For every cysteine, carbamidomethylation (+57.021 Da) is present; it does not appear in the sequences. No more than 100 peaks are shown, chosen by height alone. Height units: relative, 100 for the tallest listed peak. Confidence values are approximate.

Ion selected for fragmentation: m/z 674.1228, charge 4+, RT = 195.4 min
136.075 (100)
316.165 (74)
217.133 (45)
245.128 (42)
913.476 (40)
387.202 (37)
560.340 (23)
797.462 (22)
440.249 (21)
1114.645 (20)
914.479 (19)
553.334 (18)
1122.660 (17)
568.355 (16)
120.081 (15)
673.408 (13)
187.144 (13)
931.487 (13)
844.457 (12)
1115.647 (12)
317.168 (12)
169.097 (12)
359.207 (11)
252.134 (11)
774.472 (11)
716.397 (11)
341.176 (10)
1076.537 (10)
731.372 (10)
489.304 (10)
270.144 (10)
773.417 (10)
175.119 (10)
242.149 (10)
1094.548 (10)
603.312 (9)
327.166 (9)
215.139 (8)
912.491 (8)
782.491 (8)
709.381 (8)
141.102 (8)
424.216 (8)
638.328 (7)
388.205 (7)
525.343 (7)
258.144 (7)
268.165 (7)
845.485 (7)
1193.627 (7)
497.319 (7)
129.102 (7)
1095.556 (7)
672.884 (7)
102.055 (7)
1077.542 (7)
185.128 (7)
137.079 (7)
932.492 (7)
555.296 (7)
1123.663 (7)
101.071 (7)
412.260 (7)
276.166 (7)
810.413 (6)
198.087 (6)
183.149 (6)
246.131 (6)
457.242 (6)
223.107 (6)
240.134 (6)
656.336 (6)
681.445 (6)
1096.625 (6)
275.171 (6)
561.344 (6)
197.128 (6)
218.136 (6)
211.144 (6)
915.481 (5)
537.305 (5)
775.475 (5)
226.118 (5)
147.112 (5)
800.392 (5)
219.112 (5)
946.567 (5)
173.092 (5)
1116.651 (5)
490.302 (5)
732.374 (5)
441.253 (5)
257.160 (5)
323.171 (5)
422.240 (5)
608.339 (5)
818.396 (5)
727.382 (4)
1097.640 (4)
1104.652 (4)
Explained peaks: 147.112 -> y1, 275.171 -> y2, 489.304 -> y4, 560.340 -> y5, 774.472 -> y7, 1114.645 -> y11, 211.144 -> b2, 440.249 -> b5, 553.334 -> b6, 716.397 -> b7, 773.417 -> b8, 844.457 -> b9, 931.487 -> b10, 1094.548 -> b11, 1193.627 -> b12, 129.102 -> y1-H2O, 257.160 -> y2-H2O, 258.144 -> y2-NH3, 1096.625 -> y11-H2O, 422.240 -> b5-H2O, 913.476 -> b10-H2O, 1076.537 -> b11-H2O, 183.149 -> a2, 240.134 -> int(AAP), 242.149 -> int(AGI), 252.134 -> int(PTA-H2O), 270.144 -> int(PTA), 316.165 -> int(PFA), 327.166 -> int(PTAG), 387.202 -> int(PFAA), 555.296 -> int(PFAAPA), 603.312 -> int(PTAGIY), 101.071 -> imm. Q, 120.081 -> imm. F, 136.075 -> imm. Y, 137.079 -> imm. Y isotope, 317.168 -> int(PFA) isotope, 388.205 -> int(PFAA) isotope, 441.253 -> b5 isotope, 561.344 -> y5 isotope, 775.475 -> y7 isotope, 914.479 -> b10-H2O isotope, 915.481 -> b10-H2O 2nd isotope, 932.492 -> b10 isotope, 1077.542 -> b11-H2O isotope, 1095.556 -> b11 isotope, 1115.647 -> y11 isotope, 1116.651 -> y11 2nd isotope
Sequences that fit:
1) IPTAGIYGASYVPFAAPATATIATLQK	very high, 99%
PTMs: none
Elemental formula: C126H197N29O36
Theoretical neutral mass: 2692.4476 Da
Precursor error: +5.4 ppm
Bonds covered: 15 of 26
Taxon: Homo sapiens
Precursor neutral mass: 2692.462 Da
Order taken from the database: I1-P2, T3-G5, P13-A16, P17-A20, T21-I22, T24-L25

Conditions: The sample comes from Homo sapiens. The proteins had been digested by trypsin. MS/MS fragmentation: HCD.